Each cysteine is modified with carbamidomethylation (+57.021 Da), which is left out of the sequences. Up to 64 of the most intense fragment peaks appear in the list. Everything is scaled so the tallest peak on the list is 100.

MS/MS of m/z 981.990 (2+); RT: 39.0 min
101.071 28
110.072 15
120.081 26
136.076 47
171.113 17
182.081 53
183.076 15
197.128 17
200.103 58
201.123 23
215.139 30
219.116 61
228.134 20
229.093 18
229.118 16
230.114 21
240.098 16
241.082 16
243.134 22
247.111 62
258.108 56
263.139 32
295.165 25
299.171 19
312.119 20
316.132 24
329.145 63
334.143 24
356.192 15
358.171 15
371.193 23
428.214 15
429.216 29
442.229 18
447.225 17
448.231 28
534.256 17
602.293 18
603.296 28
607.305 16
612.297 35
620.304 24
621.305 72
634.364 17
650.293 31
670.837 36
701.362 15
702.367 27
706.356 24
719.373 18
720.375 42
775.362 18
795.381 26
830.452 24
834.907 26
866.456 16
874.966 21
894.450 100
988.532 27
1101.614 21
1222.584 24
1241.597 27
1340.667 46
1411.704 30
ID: M[+15.9949]VSLPNHVPSYVAQELY
Confidence: 99%
Modifications: oxidation on M1
Chemical formula: C89H135N21O27S
Theoretical neutral mass: 1961.9557 Da
Matched intensity: 72%
Protein: Bestrophin, RFP-TM, chloride channel (JBJ86_13445, A0AAN5T1N3)
Protein's organism: Legionella pneumophila
Residues the ladder does not order: M1-V2, P5-H7, P9-Y11, Q14-E15
Peak identities: 894.450: b8, 621.305: b11^2, 329.145: int AQE, 247.111: b2, 219.116: a2, 200.103: int AQ, 258.108: int QE, 182.081: y1, 136.076: imm(Y), 1340.667: b12, 670.837: b12^2, 612.297: b11-H2O^2, 263.139: int YV, 215.139: int EL-CO, 1411.704: b13, 429.216: b4-H2O, 448.231: int PNHV, 101.071: imm(Q), 1241.597: b11, 795.381: b7, 834.907: b15^2, 295.165: y2, 316.132: b3-H2O, 334.143: b3, 706.356: b13^2, 830.452: b8-CH4SO, 371.193: int QEL, 201.123: int SL, 243.134: int EL, 230.114: int QE-CO, 299.171: int VAQ, 442.229: int AQEL, 447.225: b4, 534.256: y4-H2O, 171.113: int VA, 197.128: int VP, 866.456: a8, 240.098: int QE-H2O, 110.072: imm(H), 428.214: int VAQE

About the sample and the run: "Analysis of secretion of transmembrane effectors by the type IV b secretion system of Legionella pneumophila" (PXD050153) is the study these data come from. Organism(s): Legionella pneumophila. The proteins underwent trypsin digestion. Fragmentation was carried out by HCD, with Q Exactive as the instrument.